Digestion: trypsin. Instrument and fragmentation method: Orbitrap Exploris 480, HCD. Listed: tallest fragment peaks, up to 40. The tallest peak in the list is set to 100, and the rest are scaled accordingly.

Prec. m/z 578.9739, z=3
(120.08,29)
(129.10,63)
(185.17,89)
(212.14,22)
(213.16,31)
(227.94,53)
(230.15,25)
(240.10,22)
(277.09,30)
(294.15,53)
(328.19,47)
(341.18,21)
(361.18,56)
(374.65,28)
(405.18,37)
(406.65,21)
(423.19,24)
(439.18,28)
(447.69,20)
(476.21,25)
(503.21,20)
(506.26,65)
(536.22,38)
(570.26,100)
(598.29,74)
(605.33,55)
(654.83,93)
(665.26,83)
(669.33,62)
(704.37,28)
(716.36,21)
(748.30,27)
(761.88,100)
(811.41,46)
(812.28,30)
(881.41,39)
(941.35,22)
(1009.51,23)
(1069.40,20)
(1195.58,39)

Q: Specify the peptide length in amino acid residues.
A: Residue count: 15.

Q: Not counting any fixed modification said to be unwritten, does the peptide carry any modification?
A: Modifications to report: none.

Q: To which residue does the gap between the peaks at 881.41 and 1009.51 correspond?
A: gap=128.10; residue=lysine (K); residue mass=128.09

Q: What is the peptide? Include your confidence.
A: IVDVIGEKNYKDGER (99%)

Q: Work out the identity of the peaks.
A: {"185.17": "a2", "213.16": "b2", "328.19": "b3", "361.18": "y3", "476.21": "y4", "598.29": "y10(2+)", "654.83": "y11(2+)", "704.37": "y12(2+)", "761.88": "y13(2+)", "811.41": "y14(2+)", "881.41": "y7", "1009.51": "y8", "1195.58": "y10"}